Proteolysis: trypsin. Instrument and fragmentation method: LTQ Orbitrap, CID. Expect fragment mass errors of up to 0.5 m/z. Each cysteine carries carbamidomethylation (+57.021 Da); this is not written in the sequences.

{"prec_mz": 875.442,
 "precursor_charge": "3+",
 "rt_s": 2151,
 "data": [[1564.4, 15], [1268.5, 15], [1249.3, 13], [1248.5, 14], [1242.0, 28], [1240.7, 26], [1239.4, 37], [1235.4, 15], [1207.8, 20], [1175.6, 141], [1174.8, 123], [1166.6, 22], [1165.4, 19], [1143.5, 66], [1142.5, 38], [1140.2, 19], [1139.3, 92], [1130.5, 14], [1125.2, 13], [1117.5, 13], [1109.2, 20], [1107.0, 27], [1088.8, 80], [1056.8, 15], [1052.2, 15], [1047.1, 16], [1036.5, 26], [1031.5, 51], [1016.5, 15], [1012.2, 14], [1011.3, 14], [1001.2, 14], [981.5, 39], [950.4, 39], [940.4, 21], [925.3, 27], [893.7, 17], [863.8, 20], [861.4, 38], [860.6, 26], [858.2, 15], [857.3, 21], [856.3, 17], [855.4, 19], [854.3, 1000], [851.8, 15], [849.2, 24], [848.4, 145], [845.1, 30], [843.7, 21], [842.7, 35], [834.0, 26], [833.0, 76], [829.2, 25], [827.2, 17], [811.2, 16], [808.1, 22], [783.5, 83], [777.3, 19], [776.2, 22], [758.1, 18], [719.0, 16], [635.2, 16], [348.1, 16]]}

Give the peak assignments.
y8 = 940.4; y16^2 = 925.3; y17^2 +I = 981.5; y19^2 +DV = 1088.8; y20^2 +T = 1139.3; y21^2 +A = 1174.8; y22^2 +E = 1239.4; b7 = 776.2

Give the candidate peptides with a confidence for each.
M[Oxidation]EATDVIKRPIITEASM[Oxidation]LAMDEK
Probability correct: 90%
Not ruled out: M[Oxidation]EATDVIKRPIITEASMLAM[Oxidation]DEK, 5%
These differ only in where the modification sits.

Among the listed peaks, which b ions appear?
b7.

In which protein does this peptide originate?
Large ribosomal subunit protein uL23 (rplW, A0A2T5IPA0), residues 1 to 23.

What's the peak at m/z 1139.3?
It is y20^2 at m/z 1139.3: the last 20 residues (TDVIKRPIITEASMLAMDEK), charge 2+.